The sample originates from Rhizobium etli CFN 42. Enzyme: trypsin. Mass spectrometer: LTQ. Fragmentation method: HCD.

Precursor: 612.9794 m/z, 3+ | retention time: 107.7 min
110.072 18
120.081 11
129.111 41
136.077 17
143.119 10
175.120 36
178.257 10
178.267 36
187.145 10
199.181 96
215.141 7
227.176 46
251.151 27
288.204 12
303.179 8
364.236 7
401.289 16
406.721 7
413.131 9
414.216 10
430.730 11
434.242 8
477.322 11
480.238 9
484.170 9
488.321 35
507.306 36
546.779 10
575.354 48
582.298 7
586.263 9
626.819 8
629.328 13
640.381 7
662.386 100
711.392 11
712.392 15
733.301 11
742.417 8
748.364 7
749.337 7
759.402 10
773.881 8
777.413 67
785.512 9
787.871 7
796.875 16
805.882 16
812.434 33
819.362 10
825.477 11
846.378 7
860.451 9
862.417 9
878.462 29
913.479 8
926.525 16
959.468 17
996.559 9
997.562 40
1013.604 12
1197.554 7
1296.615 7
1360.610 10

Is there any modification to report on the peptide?
Reportable modification: yes; oxidation on M8.

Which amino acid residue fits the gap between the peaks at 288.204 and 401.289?
The peaks are 113.085 apart, matching leucine or isoleucine (L/I) with residue mass 113.084.

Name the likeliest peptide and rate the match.
LILHYGDM(ox)TDSSSLIR
Est. probability: 99%

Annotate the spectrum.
{"y6": 662.386, "a2": 199.181, "y7": 777.413, "y5": 575.354, "b2": 227.176, "y1": 175.120, "y4": 488.321, "b7": 812.434, "y8": 878.462, "LH internal": 251.151, "imm H": 110.072, "b8": 959.468, "imm Y": 136.077, "y14-H2O++": 796.875, "y3": 401.289, "y14++": 805.882, "y2": 288.204, "b4": 477.322, "y8-H2O++": 430.730, "LHY internal": 414.216, "y7-H2O": 759.402, "y12": 1360.610, "b8++": 480.238, "y15++": 862.417, "y8-H2O": 860.451, "y14-CH4SO++": 773.881, "ILH internal": 364.236, "y13++": 749.337, "y11": 1197.554, "y12-CH4SO": 1296.615, "b7++": 406.721, "b5": 640.381}

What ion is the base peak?
The peak at m/z 662.386 is y6: the last 6 residues (SSSLIR), charge 1+.

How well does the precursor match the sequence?
The deviation from the calculated m/z of 612.9769 is +4.1 ppm.